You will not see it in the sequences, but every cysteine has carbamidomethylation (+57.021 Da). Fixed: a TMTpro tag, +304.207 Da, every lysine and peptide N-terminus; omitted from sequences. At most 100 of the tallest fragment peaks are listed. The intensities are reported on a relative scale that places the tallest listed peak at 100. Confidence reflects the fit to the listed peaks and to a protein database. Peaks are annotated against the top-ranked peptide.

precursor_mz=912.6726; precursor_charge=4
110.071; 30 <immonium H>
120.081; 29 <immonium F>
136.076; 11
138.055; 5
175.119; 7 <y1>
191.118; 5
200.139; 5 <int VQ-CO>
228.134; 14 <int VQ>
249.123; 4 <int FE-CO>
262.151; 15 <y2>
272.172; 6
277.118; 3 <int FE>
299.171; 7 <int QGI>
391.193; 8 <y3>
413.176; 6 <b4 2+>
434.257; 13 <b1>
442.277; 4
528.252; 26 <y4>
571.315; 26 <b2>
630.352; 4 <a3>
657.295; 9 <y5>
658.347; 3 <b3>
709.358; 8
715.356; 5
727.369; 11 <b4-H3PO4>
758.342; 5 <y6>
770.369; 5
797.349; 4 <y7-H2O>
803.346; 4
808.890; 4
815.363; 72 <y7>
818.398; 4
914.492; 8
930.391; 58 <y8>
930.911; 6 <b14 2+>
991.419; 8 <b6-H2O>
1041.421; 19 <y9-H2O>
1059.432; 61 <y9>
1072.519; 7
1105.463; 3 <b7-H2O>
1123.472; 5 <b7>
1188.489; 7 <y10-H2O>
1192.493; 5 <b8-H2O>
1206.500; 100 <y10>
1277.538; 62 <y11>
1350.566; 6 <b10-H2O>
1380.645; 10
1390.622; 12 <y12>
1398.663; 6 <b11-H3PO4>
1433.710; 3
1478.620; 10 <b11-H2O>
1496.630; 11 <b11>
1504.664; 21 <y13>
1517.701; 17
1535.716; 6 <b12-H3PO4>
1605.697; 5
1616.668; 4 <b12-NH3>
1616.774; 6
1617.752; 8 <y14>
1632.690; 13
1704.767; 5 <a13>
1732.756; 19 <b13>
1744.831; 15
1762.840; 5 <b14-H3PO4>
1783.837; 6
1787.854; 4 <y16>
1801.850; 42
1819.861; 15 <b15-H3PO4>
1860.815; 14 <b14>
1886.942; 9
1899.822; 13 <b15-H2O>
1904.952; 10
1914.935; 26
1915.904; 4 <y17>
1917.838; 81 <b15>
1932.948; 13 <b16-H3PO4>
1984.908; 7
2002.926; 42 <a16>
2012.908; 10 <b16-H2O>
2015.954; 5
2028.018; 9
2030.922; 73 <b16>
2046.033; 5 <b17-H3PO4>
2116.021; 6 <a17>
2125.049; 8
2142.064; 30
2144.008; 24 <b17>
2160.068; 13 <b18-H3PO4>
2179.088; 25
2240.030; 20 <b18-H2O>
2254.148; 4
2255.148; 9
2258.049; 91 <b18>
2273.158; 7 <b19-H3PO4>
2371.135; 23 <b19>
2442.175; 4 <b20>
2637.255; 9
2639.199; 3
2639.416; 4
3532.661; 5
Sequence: EHSS(ph)PSNSGTQHVQGIINLAFEDGTEHESR, strong, 95%
Modifications: phosphorylation on S4; Elemental formula: C143[13C]7H233N44[15N]2O58P; Backbone bonds with an ion: 23 of 29; Order not fixed by the main ion series: P5-N7, S8-Q11, H12-V13

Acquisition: Organism of origin: Rattus norvegicus. Recorded for this sample: material: hippocampus; time: young adult (8 weeks old at start); extract: phosphopeptide enrichment; tmt mix: ethanol gavage and water gavage rats; fraction: 3. Cleaved with trypsin. Acquisition instrument: Q Exactive HF.